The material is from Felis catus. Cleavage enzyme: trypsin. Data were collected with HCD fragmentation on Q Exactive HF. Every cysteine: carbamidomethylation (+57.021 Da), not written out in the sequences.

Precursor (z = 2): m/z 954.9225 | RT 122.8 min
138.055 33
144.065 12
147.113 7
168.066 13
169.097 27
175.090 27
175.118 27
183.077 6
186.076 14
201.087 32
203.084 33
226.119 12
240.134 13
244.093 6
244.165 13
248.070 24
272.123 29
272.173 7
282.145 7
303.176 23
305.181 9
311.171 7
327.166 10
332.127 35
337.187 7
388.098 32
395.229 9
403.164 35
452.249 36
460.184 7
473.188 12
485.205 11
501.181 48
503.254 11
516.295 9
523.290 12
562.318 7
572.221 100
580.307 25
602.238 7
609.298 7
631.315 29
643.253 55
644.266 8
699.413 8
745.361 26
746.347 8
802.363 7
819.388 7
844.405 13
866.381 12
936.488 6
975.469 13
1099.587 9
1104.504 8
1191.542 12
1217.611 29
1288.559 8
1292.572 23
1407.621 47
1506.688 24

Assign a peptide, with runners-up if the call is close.
MAEAVDTSEMVNGAAEQR [0.99]

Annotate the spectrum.
* 175.12 = y1
* 303.18 = y2
* 503.25 = y4
* 631.32 = y6
* 745.36 = y7
* 975.47 = y9
* 1104.50 = y10
* 1191.54 = y11
* 1292.57 = y12
* 1407.62 = y13
* 1506.69 = y14
* 203.08 = b2
* 332.13 = b3
* 403.16 = b4
* 175.09 = a2
* 272.12 = int AEA